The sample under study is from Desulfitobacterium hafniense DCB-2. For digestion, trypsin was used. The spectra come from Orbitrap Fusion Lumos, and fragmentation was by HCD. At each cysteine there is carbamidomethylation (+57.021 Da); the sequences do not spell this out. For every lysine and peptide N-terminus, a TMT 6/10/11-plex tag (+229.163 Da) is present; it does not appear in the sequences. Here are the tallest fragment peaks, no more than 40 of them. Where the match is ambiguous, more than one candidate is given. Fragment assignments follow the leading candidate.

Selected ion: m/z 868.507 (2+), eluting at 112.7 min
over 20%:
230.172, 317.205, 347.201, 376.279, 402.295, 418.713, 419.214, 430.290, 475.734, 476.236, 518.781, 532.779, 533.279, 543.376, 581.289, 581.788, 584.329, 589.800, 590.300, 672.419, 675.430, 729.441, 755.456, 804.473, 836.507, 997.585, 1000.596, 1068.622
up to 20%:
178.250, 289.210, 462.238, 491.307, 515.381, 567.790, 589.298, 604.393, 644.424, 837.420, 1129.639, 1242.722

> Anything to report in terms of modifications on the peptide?
Yes, the peptide carries oxidation on M5.

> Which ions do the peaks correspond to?
whole tag at 230.172; y1 at 376.279; b2 at 430.290; b1 at 317.205; b4 at 672.419; p-CH4SO²⁺ at 836.507; b5-CH4SO at 755.456; b3 at 543.376; a2 at 402.295; b7-CH4SO at 997.585; y4 at 675.430; y7-CH4SO at 1000.596; b8-CH4SO at 1068.622; y5 at 804.473; y2 at 491.307; y8-CH4SO at 1129.639; y3 at 604.393; a3 at 515.381; a1 at 289.210; a4 at 644.424; y9-CH4SO at 1242.722

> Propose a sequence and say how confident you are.
SIIEM[+15.9949]IEALDK (very high)

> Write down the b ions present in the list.
b1, b2, b3 and b4.

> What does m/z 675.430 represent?
Peak m/z 675.430 -> y4: the last 4 residues (ALDK), charge 1+.

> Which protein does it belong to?
FAD-dependent protein C-terminal domain-containing protein (Dhaf_1155, B8G0Z9), residues 398 to 408.

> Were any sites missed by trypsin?
Missed sites: 0.